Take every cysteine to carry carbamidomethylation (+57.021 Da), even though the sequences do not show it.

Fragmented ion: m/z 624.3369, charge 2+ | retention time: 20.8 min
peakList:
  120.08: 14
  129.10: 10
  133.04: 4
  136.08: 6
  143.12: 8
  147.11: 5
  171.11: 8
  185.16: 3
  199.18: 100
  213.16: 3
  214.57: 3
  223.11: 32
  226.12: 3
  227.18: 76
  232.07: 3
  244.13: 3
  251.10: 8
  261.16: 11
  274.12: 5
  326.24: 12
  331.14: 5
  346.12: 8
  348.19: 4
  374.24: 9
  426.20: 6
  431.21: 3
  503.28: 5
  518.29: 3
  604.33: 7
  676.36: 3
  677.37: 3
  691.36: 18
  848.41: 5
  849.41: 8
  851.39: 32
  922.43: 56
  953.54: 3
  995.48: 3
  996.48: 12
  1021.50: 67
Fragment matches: y1 147.11 | y2 261.16 | y3 374.24 | y4 503.28 | y5 604.33 | y6 691.36 | y7 851.39 | y7^2+ 426.20 | y8 922.43 | y9 1021.50 | b2 227.18 | b3 326.24 | y1-H2O 129.10 | y2-NH3 244.13 | a2 199.18 | int(VA-CO) 143.12 | int(VA) 171.11 | int(IV-CO) 185.16 | int(IV) 213.16 | int(AC) 232.07 | int(VAC) 331.14 | imm. C(cam) 133.04
Putative peptide: LIVACSTELNK (99%)
Precursor mass error: +0.1 ppm
Share of listed intensity explained: 79%
Cleavages seen: 9 of 10
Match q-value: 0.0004
Observed mass: 1246.659 Da
Order taken from the database: none

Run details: The sample is from Legionella pneumophila. The peptides result from digestion with trypsin. The instrument was Q Exactive, and the fragmentation method was HCD.